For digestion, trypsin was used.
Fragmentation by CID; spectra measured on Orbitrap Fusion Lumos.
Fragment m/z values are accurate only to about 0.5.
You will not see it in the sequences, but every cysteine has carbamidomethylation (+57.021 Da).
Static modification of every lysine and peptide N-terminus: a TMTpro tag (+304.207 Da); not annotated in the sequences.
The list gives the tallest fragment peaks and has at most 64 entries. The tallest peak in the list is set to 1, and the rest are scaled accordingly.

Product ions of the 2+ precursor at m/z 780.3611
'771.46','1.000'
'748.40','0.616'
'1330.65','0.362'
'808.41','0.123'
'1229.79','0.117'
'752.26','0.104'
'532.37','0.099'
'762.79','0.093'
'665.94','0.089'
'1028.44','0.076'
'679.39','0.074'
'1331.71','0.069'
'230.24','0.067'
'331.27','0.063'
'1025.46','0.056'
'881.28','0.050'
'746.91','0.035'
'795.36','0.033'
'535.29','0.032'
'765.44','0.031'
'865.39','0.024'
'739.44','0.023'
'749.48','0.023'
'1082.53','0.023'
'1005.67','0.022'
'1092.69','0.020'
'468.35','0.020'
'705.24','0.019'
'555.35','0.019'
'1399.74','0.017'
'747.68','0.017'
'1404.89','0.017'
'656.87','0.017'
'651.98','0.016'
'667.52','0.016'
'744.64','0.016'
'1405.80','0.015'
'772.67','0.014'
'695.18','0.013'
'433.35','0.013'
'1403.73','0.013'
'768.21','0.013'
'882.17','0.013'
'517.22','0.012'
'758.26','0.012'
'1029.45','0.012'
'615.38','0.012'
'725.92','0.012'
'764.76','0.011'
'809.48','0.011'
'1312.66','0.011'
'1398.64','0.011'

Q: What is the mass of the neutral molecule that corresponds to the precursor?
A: M = (m/z − 1.00728) × 2 = 1558.708 Da.

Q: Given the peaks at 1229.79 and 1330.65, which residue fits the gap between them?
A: gap=100.86; residue=threonine (T); residue mass=101.05

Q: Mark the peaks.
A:
230.24 y(2)
331.27 y(3)
532.37 b(3)
535.29 y(5)
679.39 b(4)
752.26 y(7)
771.46 p-H2O²⁺
808.41 b(5)
809.48 b(5) iso1
865.39 b(6)
881.28 y(8)
882.17 y(8) iso1
1025.46 b(7)
1028.44 y(9)
1029.45 y(9) iso1
1082.53 b(8)
1229.79 b(9)
1330.65 b(10)
1331.71 b(10) iso1

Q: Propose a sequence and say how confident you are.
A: GAVFEGCGM(+15.99)TPN
Confidence in the match: very high
Other candidates: n/a

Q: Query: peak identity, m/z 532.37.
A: Peak m/z 532.37 -> b(3): the first 3 residues (GAV), charge 1+.

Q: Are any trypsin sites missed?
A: No missed cleavages.